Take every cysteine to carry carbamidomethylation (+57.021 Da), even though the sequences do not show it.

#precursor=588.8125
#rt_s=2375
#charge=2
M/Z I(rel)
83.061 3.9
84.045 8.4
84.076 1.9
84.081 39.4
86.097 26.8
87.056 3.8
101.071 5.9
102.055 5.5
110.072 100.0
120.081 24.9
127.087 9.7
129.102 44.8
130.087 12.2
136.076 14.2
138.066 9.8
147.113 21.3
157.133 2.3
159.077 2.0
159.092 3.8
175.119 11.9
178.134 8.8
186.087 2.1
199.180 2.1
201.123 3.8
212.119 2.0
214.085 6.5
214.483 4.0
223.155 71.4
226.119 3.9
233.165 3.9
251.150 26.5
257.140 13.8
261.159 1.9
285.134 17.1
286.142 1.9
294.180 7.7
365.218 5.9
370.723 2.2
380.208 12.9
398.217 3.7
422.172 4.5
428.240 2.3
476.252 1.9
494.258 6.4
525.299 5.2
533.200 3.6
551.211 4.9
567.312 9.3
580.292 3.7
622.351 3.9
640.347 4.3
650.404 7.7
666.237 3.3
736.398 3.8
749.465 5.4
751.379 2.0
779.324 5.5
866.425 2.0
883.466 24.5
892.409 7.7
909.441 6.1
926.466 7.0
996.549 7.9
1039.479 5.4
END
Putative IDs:
#1 HIFNK[+43.0058]EAFK [0.85]
Modifications: carbamylation on K5
Molecular formula: C55H81N15O14
Precursor mass error: +1.4 ppm
Intensity explained: 65%
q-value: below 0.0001
Protein match: Glyoxylate reductase/hydroxypyruvate reductase (DPMN_168429, A0A9D4IZM8)
Residues: 221-229
Residues whose order the peaks leave open: H1-I2, N4-K5
Ion assignments:
| m/z | ion |
|---|---|
| 147.113 | y1 |
| 294.180 | y2 |
| 365.218 | y3 |
| 494.258 | y4 |
| 926.466 | y7 |
| 251.150 | b2 |
| 398.217 | b3 |
| 129.102 | y1-H2O |
| 130.087 | y1-NH3 |
| 476.252 | y4-H2O |
| 909.441 | y7-NH3 |
| 380.208 | b3-H2O |
| 866.425 | b7-NH3 |
| 223.155 | a2 |
| 580.292 | parent-NH3²⁺ |
| 233.165 | IF-CO internal |
| 261.159 | IF internal |
| 84.045 | immonium E-H2O |
| 84.081 | immonium K-NH3 |
| 86.097 | immonium L/I |
| 87.056 | immonium N |
| 102.055 | immonium E |
| 110.072 | immonium H |
| 120.081 | immonium F |

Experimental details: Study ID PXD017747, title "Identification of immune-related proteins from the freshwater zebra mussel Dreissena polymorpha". Organism(s): Dreissena polymorpha. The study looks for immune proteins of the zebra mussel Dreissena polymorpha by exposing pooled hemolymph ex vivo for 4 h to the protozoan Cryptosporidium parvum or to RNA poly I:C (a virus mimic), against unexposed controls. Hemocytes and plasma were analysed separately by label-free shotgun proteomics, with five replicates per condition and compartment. Proteins were digested with trypsin. Instrument: Q Exactive HF.